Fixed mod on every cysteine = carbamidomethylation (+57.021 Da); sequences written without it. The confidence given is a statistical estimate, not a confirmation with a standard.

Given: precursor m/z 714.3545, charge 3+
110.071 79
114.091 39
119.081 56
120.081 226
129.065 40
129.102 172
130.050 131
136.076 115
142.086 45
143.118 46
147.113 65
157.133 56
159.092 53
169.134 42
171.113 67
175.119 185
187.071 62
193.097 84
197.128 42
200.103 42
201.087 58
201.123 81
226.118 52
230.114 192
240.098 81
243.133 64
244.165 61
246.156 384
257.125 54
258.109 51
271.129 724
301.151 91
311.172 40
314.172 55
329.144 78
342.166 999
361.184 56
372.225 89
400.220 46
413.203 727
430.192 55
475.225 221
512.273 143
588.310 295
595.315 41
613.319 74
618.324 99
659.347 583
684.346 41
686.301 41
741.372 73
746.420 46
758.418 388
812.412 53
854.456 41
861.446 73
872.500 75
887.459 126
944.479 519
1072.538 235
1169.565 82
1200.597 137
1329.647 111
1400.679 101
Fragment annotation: {"y1": 175.119, "y2": 246.156, "y3": 361.184, "y4": 475.225, "y5": 588.310, "y6": 659.347, "y7": 758.418, "y8": 887.459, "y9": 944.479, "y10": 1072.538, "y11": 1200.597, "y12": 1329.647, "y13": 1400.679, "b1": 142.086, "b2": 271.129, "b3": 342.166, "b4": 413.203, "b5": 512.273, "b6": 613.319, "b7": 741.372, "b8": 812.412, "b6-H2O": 595.315, "a1": 114.091, "a2": 243.133, "a3": 314.172, "int. AV-CO": 143.118, "int. AV": 171.113, "int. GE": 187.071, "int. QA": 200.103, "int. EA": 201.087, "int. VT": 201.123, "int. TQ": 230.114, "int. EQ-H2O": 240.098, "int. QQ": 257.125, "int. EQ": 258.109, "int. TQA": 301.151, "int. QAE": 329.144, "int. AVTQ": 400.220, "int. TQAE": 430.192}
Call: [Formyl]-LEAAVTQAEQQGEVALNDAR
Match probability: 90%
Next best: n/a
PTMs: formylation on the N-terminus; Elemental formula: C88H145N27O35; Calculated monoisotopic mass: 2140.0396 Da; Explained intensity: 80%; Backbone bonds with an ion: 19 of 19; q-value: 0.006; Neutral mass: 2140.042 Da; Stretches of unproven order: none

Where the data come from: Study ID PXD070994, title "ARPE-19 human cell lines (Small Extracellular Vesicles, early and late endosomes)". The sample is from Homo sapiens. The study asks how LAMP2A, whose levels decline with aging, affects endosomal maturation, the protein content of endosomes and the exosome pathway in retinal pigment epithelial cells. Wild-type and knockout ARPE-19 cells were compared by label-free proteomics of small extracellular vesicles, early endosomes and late endosomes. Sample details: strain: ARPE-19; material: small extracellular vesicles. Peptides were produced with trypsin as the protease. Measured on Q Exactive HF.